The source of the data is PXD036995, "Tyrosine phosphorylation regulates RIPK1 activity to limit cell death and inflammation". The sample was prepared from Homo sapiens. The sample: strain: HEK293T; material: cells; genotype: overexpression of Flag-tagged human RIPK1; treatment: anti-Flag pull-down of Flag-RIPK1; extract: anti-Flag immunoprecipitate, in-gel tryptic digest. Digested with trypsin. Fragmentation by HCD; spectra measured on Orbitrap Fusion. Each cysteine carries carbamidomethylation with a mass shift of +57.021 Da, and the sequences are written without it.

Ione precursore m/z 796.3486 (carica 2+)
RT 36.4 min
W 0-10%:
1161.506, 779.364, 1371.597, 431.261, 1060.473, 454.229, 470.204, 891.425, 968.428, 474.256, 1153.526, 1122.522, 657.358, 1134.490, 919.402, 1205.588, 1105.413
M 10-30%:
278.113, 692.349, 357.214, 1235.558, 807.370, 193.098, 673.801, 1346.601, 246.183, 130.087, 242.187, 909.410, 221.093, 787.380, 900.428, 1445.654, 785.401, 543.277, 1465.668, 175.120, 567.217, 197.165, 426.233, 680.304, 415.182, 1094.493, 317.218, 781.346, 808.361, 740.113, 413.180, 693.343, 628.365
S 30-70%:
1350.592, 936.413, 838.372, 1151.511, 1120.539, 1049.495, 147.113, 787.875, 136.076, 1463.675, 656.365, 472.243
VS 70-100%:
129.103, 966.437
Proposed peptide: GYGYGQGAGTLNM[Dioxidation]DR (fairly confident, 85%)
Chemical formula: C65H98N20O25S | Calculated monoisotopic mass: 1590.6733 Da | Mass error: +5.9 ppm | Explained intensity: 27% | Species: Homo sapiens
Peak annotations:
* 175.120 = y1
* 567.217 = y4
* 680.304 = y5
* 781.346 = y6
* 838.372 = y7
* 909.410 = y8
* 966.437 = y9
* 1094.493 = y10
* 1151.511 = y11
* 1371.597 = y13
* 221.093 = b2
* 278.113 = b3
* 1134.490 = y11-NH3
* 193.098 = a2
* 136.076 = imm Y